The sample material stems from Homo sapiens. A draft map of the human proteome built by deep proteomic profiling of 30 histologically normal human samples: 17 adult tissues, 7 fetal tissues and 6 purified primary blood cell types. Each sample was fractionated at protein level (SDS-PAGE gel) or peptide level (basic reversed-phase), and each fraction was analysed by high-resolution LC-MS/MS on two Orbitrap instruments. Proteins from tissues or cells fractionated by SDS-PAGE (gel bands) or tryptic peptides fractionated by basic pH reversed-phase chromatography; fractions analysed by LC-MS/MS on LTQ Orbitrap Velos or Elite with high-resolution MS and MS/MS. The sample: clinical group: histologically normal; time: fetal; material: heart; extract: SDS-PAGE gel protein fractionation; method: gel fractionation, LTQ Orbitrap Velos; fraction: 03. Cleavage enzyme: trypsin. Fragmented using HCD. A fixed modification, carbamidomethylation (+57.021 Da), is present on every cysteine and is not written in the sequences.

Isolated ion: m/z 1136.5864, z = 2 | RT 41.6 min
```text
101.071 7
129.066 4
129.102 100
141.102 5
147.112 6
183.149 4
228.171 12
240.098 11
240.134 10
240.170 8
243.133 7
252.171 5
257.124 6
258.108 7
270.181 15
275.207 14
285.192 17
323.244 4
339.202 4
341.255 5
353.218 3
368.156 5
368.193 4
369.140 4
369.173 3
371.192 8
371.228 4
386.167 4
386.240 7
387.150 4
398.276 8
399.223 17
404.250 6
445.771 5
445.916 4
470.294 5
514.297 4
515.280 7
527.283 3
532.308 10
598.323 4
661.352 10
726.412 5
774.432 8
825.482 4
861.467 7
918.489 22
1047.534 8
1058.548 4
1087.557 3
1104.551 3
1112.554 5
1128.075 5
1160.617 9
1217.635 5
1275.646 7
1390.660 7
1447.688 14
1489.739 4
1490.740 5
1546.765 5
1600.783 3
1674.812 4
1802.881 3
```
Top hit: (+43.01)-IKLEQQVDDLEGSLEQEKK, probability 0.99
Theoretical neutral mass: 2271.1594 Da
Explained intensity: 68%
Backbone bonds with an ion: 16 of 18
Observed mass: 2271.158 Da
Residues whose order the peaks leave open: E4-Q6
Fragment assignments:
mz,ion
147.112,y1
275.207,y2
404.250,y3
532.308,y4
661.352,y5
774.432,y6
861.467,y7
918.489,y8
1047.534,y9
1160.617,y10
1275.646,y11
1390.660,y12
1489.739,y13
1058.548,y18^2
285.192,b2
398.276,b3
1112.554,b9
386.240,y3-18
514.297,y4-18
515.280,y4-17
1600.783,y14-17
129.102,a1
1128.075,parent-17^2
240.098,EQ-18 internal
243.133,LE internal
257.124,QQ internal
258.108,EQ internal
353.218,KLE-18 internal
368.156,EQQ-18 internal
369.140,EQE-18 internal
371.192,LEQ internal
371.228,KLE internal
386.167,EQQ internal
387.150,EQE internal
101.071,imm. Q
1490.740,y13 isotope